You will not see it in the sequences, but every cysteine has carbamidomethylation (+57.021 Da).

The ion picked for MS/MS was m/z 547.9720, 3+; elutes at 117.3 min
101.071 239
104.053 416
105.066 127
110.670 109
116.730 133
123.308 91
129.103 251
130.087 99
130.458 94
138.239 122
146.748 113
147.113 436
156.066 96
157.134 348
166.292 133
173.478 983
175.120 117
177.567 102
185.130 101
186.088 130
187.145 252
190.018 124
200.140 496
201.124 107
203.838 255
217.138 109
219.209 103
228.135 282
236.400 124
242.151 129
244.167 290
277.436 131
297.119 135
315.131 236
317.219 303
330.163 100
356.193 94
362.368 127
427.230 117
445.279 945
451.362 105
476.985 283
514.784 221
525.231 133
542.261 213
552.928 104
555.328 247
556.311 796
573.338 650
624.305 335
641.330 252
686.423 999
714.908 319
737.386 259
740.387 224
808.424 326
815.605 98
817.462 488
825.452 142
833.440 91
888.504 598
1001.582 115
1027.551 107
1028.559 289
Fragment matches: y1 +K at 147.113, y3 +GL at 317.219, y5 +GA at 445.279, y6 +Q at 573.338, y7 +I at 686.423, y8 +M at 817.462, y9 +A at 888.504, y10 +L at 1001.582, b2 +NL at 228.135, b3 +Q at 356.193, b5 +GE at 542.261, b6 +V at 641.330, b8 +LA at 825.452, y1-H2O at 129.103, y1-NH3 at 130.087, y6-NH3 at 556.311, b5-NH3 at 525.231, b6-NH3 at 624.305, b7-NH3 at 737.386, b8-NH3 at 808.424, a2 at 200.140, internal LA-CO at 157.134, internal LA at 185.130, internal QG at 186.088, internal LQ at 242.151, internal QGE-H2O at 297.119, internal QGE at 315.131, Imm-Q at 101.071, Imm-M at 104.053
Possible peptides: {"NLQGEVLAMIQGAGLK": 0.99}
Molecular formula: C71H124N20O22S
Mass error: +1.3 ppm
Intensity explained: 62%
Taxon: Nitratidesulfovibrio vulgaris
Order not shown by the fragments: N1-L2, G4-E5, G12-A13, G14-L15

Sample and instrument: The sample was taken from Nitratidesulfovibrio vulgaris str. Hildenborough. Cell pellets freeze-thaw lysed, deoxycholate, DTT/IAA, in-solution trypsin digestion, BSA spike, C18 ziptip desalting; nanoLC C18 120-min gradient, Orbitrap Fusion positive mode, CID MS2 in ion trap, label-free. Sample details: strain: Hildenborough DSM 644; material: whole cell pellet; treatment: no sulfamethoxazole; dose: 0 µM; medium: hydrogen, acetate, sulfate; time: day 31, late stationary phase; extract: tryptic digest of crude extract. Protease: trypsin. Precursors were fragmented using HCD; instrument: Orbitrap Fusion.